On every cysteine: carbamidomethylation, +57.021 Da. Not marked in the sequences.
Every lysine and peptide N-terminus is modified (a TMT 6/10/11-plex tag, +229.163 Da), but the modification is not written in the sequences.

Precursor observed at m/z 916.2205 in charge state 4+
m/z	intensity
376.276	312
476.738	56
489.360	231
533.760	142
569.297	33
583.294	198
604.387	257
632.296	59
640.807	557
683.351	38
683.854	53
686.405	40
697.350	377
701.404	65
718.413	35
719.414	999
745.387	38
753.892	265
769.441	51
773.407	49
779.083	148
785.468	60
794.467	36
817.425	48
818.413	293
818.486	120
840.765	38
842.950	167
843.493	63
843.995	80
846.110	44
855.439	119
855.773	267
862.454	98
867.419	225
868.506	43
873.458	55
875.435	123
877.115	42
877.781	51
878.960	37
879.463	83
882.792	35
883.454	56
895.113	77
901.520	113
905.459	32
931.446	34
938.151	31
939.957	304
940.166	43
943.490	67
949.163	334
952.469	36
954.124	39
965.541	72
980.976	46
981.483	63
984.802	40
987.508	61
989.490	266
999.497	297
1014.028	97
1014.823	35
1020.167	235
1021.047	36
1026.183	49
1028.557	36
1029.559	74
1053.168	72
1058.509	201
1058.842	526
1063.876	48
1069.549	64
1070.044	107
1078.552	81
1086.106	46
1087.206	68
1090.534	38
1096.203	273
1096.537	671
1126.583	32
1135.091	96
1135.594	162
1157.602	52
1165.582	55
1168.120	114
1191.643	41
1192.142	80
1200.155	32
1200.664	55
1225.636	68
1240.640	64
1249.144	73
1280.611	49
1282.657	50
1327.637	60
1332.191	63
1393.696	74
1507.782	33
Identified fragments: y1 +K at 376.276, y2 +I at 489.360, y3 +D at 604.387, y4 +D at 719.414, y5 +V at 818.486, y6 +T(+79.97) at 999.497, y9 +DNV at 1327.637, y10 2+ +K at 842.950, y13 2+ +NEV at 1014.028, y14 2+ +E at 1078.552, y15 2+ +L at 1135.091, y16 2+ +I at 1191.643, y17 2+ +D at 1249.144, b6 at 952.469, b6 2+ at 476.738, b7 2+ +N at 533.760, b8 +V at 1165.582, b8 2+ at 583.294, b9 +D at 1280.611, b9 2+ at 640.807, b10 +I at 1393.696, b10 2+ at 697.350, b11 2+ +L at 753.892, b12 2+ +E at 818.413, b13 2+ +N at 875.435, b14 2+ +E at 939.957, b15 2+ +V at 989.490, b16 2+ +K at 1168.120, b16 3+ at 779.083, b17 2+ +D at 1225.636, b17 3+ at 817.425, b18 2+ +N at 1282.657, b18 3+ at 855.439, b19 2+ +V at 1332.191, b22 3+ +T(+79.97)VD at 1020.167, b23 3+ +D at 1058.509, b24 3+ +I at 1096.203, y4-H2O at 701.404, y6-H3PO4 at 901.520, y6-H2O at 981.483, y11-H3PO4 2+ at 843.493, y14-H3PO4 2+ at 1029.559, y14-H2O 2+ at 1069.549, y14-NH3 2+ at 1070.044, y15-H3PO4 2+ at 1086.106, y15-NH3 2+ at 1126.583, y17-H3PO4 2+ at 1200.155, y17-NH3 2+ at 1240.640, b9-NH3 2+ at 632.296, b14-NH3 2+ at 931.446, b15-NH3 2+ at 980.976, int VKDN at 686.405, y11-H3PO4 2+ M+1 at 843.995, b18 3+ M+1 at 855.773, b23 3+ M+1 at 1058.842, b24 3+ M+1 at 1096.537, y15 2+ M+1 at 1135.594, y16 2+ M+1 at 1192.142, y17-H3PO4 2+ M+1 at 1200.664
Best match: VHENNENVDILENEVKDNVT(+79.97)VDDIK [very high]
Chemical formula: C145[13C]12H257N37[15N]3O57P; Calculated mass: 3660.8493 Da; Precursor error: +1.0 ppm; Matched intensity: 80%; Bond coverage: 19 of 24; Observed mass: 3660.853 Da

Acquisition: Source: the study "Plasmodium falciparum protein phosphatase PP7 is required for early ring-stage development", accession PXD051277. Origin (species): Plasmodium falciparum 3D7. Sample details: strain: 3D7 DiCre PP7-HA:loxP; material: schizonts (saponin-lysed parasite pellet); medium: RPMI 1640 with Albumax II in human erythrocytes; extract: SMOAC phosphopeptide enrichment, basic reversed-phase fractionation; tmt channels: vehicle (DMSO) vs rapamycin-induced PP7 disruption, 5 each; fraction: fraction 4. The digest was prepared with trypsin. Mass spectrometer Orbitrap Eclipse, fragmentation CID.